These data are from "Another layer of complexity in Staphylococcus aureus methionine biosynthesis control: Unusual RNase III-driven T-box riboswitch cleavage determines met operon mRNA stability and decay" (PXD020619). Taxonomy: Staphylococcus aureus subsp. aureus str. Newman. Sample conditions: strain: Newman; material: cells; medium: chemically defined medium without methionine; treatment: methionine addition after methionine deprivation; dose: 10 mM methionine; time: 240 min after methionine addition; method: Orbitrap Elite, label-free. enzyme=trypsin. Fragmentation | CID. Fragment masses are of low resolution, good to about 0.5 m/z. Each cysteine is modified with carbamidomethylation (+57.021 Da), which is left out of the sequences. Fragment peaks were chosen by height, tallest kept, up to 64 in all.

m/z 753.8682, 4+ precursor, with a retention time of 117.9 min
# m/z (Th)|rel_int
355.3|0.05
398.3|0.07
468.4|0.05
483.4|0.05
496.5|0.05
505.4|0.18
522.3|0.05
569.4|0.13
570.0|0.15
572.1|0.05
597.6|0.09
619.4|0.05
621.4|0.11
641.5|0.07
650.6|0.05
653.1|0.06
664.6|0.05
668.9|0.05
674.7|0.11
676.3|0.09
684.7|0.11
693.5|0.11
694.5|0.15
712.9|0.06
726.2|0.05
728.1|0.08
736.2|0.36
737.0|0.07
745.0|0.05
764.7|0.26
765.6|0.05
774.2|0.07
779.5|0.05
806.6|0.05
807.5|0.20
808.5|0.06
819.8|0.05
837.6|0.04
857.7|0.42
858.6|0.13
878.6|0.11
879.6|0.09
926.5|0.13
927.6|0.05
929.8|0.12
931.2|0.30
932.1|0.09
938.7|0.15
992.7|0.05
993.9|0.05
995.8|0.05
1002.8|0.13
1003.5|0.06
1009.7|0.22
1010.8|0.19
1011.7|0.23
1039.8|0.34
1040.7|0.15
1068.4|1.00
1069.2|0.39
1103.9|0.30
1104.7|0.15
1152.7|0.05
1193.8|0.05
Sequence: TKEYATLAGGCFWCMVKPFTSYPGIK - 99%
Modifications: only the fixed ones; Monoisotopic mass: 3011.4384 Da; Error: +1.8 ppm; Matched intensity: 61%; Protein match: Peptide methionine sulfoxide reductase MsrA 2 (msrA2, P65445); Residues: 2-27; Precursor neutral mass: 3011.444 Da; Residues the ladder does not order: T1-Y4, A5-T6, M15-V16, P18-T20, S21-K26
Peak identities: 468.4 (b_9^2+) | 505.4 (y_9^2+ or b_4-17) | 522.3 (b_4) | 569.4 (y_10^2+) | 621.4 (y_15^3+) | 650.6 (b_12^2+) | 664.6 (y_6) | 674.7 (y_16^3+) | 684.7 (y_12^2+) | 693.5 (y_17^3+) | 694.5 (b_6) | 736.2 (y_19^3+) | 764.7 (y_13^2+) | 807.5 (b_7) | 808.5 (b_7 isotope) | 857.7 (y_14^2+) | 878.6 (b_8) | 929.8 (b_16-18^2+) | 931.2 (y_15^2+) | 938.7 (b_16^2+) | 1002.8 (b_17^2+) | 1009.7 (y_9) | 1039.8 (y_17^2+) | 1068.4 (y_18^2+) | 1103.9 (y_19^2+) | 1152.7 (b_11)